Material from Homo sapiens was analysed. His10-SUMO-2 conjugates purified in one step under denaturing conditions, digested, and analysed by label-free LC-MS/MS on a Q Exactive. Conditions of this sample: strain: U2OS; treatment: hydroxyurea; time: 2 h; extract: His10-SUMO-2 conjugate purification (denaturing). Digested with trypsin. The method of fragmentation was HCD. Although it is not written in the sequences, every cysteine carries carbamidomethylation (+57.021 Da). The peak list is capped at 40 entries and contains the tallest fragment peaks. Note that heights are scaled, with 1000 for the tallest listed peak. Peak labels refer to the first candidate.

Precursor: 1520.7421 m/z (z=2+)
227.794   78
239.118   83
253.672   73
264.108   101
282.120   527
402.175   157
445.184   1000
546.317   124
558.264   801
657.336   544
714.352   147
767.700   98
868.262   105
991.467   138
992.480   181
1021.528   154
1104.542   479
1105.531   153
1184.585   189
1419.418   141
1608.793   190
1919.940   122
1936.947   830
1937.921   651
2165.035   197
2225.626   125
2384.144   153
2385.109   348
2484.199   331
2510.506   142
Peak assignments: b2-H2O 264.108, b2 282.120, b3 445.184, b4 558.264, b5 657.336, b6 714.352, b8 991.467, y9 1021.528, b9 1104.542, y10 1184.585, y16-NH3 1919.940, y16 1936.947, y20 2384.144
Best match: (+43.01)-THYIVGYNLPSYEYLYNLGDQYALK
Posterior probability: 0.90
Molecular formula: C143H202N32O42; Error: +1.4 ppm; Bonds covered: 9 of 24; Protein match: Dolichyl-diphosphooligosaccharide--protein glycosyltransferase subunit 1 (RPN1, P04843); Location: 328-352; Organism: Homo sapiens; Observed mass: 3039.470 Da; Stretches of unproven order: T1-H2, Y7-N8, P10-L15, N17-K25